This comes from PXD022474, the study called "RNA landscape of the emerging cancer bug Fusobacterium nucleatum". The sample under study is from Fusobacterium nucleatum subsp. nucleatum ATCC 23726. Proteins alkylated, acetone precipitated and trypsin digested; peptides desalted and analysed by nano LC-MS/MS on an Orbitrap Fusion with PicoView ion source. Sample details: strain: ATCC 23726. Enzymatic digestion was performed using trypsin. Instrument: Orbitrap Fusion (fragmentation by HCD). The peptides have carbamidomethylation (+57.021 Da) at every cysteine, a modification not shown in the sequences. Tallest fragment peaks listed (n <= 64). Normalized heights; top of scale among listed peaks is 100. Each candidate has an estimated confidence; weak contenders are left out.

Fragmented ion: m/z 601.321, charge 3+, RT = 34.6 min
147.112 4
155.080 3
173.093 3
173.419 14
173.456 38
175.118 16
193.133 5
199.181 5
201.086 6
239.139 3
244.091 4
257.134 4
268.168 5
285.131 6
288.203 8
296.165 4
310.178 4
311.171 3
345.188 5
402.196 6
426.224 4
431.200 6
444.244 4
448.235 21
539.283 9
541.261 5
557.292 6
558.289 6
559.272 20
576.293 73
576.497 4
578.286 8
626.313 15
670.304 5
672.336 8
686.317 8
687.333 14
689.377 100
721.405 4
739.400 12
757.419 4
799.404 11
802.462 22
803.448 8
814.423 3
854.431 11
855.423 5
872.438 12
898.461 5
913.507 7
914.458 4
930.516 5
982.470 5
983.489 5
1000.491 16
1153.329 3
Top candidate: EAIKDSLDQILQCIR, secure, 99%
Modified residues: only the fixed ones
Calculated mass: 1800.9404 Da
Matched intensity: 68%
Protein: Cell shape-determining protein MreB (ppx2, D5RB70)
Protein positions: 253-267
Organism: Fusobacterium nucleatum
Observed mass: 1800.941 Da
Residues the ladder does not order: E1-A2, I3-D5, S6-L7
Assignments: a2 = 173.093, y1 = 175.118, b2 = 201.086, int. DQ = 244.091, y2 = 288.203, b3-H2O = 296.165, y5++ = 345.188, y3-NH3 = 431.200, int. IKDS = 444.244, y3 = 448.235, b5-H2O = 539.283, b5 = 557.292, y4-NH3 = 559.272, y4 = 576.293, b6-H2O = 626.313, y11-NH3++ = 672.336, y5 = 689.377, b7-H2O = 739.400, b7 = 757.419, y6 = 802.462, b14++ = 814.423, b8-H2O = 854.431, b8-NH3 = 855.423, b8 = 872.438, y7-NH3 = 913.507, y7 = 930.516, b9-H2O = 982.470, b9 = 1000.491